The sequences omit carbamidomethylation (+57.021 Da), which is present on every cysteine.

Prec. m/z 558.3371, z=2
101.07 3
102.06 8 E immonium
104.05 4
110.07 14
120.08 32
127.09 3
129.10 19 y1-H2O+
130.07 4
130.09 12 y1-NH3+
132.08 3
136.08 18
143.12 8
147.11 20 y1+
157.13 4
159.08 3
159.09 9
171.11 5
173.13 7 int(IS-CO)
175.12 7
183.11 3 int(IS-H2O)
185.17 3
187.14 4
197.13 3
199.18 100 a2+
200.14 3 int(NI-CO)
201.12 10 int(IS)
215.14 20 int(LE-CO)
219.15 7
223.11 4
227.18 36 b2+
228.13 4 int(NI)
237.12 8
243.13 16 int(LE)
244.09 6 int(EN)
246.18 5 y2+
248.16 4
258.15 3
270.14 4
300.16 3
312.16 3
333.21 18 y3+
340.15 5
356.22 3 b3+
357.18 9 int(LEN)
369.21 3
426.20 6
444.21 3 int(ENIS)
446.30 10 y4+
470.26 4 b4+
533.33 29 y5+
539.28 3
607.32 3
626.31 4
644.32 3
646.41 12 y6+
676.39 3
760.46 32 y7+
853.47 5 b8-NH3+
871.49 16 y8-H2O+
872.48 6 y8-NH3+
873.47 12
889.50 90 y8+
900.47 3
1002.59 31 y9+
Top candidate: ILENISLSVK
Conf.: 0.99
Runners-up: none found
Modified residues: none; Molecular formula: C50H90N12O16; Calculated monoisotopic mass: 1114.6598 Da; Mass error: -0.1 ppm; Explained intensity: 72%; Source protein: Pleckstrin homology domain-containing family M member 2 (PLEKHM2, Q8IWE5); Organism: Homo sapiens; Precursor neutral mass: 1114.660 Da; Order not shown by the fragments: none

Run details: Organism of origin: Homo sapiens. Experimental condition: material: saliva; clinical group: healthy; fraction: 2. enzyme=trypsin. Fragmented by HCD.